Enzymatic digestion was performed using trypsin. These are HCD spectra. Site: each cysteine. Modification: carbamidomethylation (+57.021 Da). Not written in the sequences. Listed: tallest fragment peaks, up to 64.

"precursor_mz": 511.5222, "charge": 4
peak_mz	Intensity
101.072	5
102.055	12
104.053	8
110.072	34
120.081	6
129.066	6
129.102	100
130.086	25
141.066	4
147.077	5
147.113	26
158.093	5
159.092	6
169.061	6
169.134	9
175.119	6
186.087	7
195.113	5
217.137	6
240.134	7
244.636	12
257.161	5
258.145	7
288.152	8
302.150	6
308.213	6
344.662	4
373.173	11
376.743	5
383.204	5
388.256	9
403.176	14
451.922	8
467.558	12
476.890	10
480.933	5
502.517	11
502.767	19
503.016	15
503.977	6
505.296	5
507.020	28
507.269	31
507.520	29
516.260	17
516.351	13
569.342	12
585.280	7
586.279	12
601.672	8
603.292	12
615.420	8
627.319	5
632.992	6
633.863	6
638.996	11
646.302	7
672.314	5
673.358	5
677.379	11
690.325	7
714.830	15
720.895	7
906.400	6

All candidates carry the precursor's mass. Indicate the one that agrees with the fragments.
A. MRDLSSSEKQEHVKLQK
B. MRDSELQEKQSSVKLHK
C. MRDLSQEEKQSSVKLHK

A

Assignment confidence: very strong, 99%
Peaks accounted for:
101.072: imm. Q
102.055: imm. E
104.053: imm. M
110.072: imm. H
129.102: y1-H2O
130.086: y1-NH3
147.113: y1
257.161: y2-H2O
258.145: y2-NH3
288.152: b2
302.150: b5^2
308.213: y5^2
376.743: y6^2
388.256: y3
403.176: b3
451.922: y11^3
476.890: b12^3
480.933: y12^3
505.296: y8^2
507.020: prec-H2O^4
507.269: prec-NH3^4
507.520: prec-NH3^4 iso1
516.260: b4
516.351: y4
569.342: y9^2
585.280: b5-H2O
603.292: b5
615.420: y5
632.992: b16^3
633.863: y10^2
646.302: b11^2
672.314: b6-H2O
677.379: y11^2
690.325: b6
714.830: b12^2
720.895: y12^2
906.400: b8